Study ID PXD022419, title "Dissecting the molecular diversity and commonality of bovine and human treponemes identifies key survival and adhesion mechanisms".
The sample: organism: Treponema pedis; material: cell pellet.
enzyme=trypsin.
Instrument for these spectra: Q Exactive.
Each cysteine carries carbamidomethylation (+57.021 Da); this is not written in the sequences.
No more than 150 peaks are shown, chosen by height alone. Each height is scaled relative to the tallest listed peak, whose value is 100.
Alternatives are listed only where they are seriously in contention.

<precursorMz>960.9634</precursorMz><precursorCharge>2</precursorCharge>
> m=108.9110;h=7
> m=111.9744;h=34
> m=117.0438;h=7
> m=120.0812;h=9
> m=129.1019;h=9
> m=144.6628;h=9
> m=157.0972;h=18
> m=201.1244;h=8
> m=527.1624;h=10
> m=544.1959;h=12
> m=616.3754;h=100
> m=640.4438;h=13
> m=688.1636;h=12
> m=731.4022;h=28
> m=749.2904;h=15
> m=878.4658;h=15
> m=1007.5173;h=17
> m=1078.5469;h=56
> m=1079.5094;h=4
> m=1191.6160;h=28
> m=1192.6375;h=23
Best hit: SPSDEDVIAEFN(+0.98)GVAITR
Certainty: 0.90
Not ruled out: n/a
Modified residues: deamidation on N12 | Elemental formula: C82H129N21O32 | Cleavages seen: 6 of 17 | Measured neutral mass: 1919.912 Da
Interpreted peaks: y6+ = 616.38, y10+ = 1078.55, y7+ = 731.40, y11+ = 1191.62, a2+ = 157.10, y9+ = 1007.52, y8+ = 878.47, imm(F) = 120.08